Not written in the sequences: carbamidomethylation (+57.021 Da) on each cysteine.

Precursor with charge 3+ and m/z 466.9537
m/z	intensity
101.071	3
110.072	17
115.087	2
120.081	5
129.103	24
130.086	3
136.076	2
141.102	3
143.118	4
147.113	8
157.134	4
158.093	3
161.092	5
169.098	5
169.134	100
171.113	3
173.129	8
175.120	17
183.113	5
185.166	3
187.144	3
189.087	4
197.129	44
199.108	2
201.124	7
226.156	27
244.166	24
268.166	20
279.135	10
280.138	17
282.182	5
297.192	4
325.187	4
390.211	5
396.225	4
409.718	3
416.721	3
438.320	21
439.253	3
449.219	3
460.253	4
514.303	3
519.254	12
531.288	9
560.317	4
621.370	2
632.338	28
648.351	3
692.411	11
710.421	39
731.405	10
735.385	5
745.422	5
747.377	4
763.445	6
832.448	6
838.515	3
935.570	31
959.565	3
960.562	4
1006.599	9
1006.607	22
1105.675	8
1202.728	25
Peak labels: 147.113 (y1+), 244.166 (y2+), 514.303 (y5+), 710.421 (y7+), 838.515 (y8+), 935.570 (y9+), 1006.607 (y10+), 1105.675 (y11+), 1202.728 (y12+), 197.129 (b2+), 129.103 (y1-H2O+), 130.086 (y1-NH3+), 226.156 (y2-H2O+), 297.192 (y3-H2O+), 169.134 (a2+), 141.102 (internal AP-CO), 143.118 (internal VA-CO), 169.098 (internal AP), 171.113 (internal VA), 268.166 (internal PVA), 325.187 (internal PVQ), 396.225 (internal PVQA), 621.370 (internal PKPVQA), 101.071 (imm. Q)
Top hit: PVPVAPKPVQAAPK
P(correct): 0.99
Alternative assignments: none found
Mods: none; Chemical formula: C66H111N17O16; Backbone bonds with an ion: 9 of 13; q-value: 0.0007; Protein match: Linear gramicidin synthase subunit B (lgrB1, A0ABY3YSQ8); Position in protein: 524-537; Taxon: Streptomyces rimosus; Precursor neutral mass: 1397.839 Da

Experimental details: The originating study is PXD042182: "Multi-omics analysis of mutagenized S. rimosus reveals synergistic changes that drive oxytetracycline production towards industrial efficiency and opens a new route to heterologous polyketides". Sampled organism(s): Streptomyces rimosus subsp. rimosus. Conditions of this sample: material: cells. Protease for the digest: trypsin. Instrument of acquisition: Q Exactive HF. Multiply charged fragments may be listed at their singly charged m/z, since the data were charge-deconvoluted.